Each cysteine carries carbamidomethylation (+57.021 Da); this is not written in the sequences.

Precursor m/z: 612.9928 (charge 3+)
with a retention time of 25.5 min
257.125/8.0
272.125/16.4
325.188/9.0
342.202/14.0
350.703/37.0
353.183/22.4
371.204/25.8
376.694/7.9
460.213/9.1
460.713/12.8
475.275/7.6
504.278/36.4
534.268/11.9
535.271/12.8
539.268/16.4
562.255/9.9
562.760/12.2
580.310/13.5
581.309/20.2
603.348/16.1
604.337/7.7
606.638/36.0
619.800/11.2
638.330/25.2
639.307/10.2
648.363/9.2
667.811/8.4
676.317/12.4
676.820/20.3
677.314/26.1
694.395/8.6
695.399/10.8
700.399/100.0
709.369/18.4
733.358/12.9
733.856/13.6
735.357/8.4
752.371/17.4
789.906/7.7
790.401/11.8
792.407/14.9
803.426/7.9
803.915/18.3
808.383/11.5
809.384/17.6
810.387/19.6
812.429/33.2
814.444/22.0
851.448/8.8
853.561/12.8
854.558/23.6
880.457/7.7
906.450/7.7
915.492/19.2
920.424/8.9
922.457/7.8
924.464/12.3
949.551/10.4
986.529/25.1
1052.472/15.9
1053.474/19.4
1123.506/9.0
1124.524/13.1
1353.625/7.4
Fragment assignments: 350.703 y6++ | 504.278 y4 | 539.268 int(PPACL) | 603.348 y5 | 638.330 int(PPACLV) | 700.399 y6 | 735.357 b7-NH3 | 752.371 b7 | 803.426 y15-H2O++ | 803.915 y15-NH3++ | 812.429 y15++ | 814.444 y7 | 851.448 b8 | 915.492 y8 | 986.529 y9
Top hit: VNPPACLVATNPVTLDR
Confidence: 99%
Elemental formula: C79H133N23O25S
Mass error: +0.1 ppm
Bonds covered: 8 of 16
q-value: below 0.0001
Organism: Myxococcus xanthus
Measured neutral mass: 1835.957 Da
Order not shown by the fragments: V1-N2, P3-L7, T14-R17

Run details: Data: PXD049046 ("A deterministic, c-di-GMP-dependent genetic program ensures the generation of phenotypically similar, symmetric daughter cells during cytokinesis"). In terms of species, the sample is from Myxococcus xanthus. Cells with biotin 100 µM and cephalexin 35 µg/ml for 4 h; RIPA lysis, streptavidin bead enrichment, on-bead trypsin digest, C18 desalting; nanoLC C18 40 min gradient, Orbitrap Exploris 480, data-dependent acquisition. Conditions of this sample: material: cells; treatment: biotin 100 µM and cephalexin 35 µg/ml; time: 4 h; medium: 1% CTT liquid medium; extract: streptavidin enrichment of biotinylated proteins, on-bead tryptic digest. The peptides result from digestion with trypsin. Instrument used: Orbitrap Exploris 480. Fragmentation used: HCD.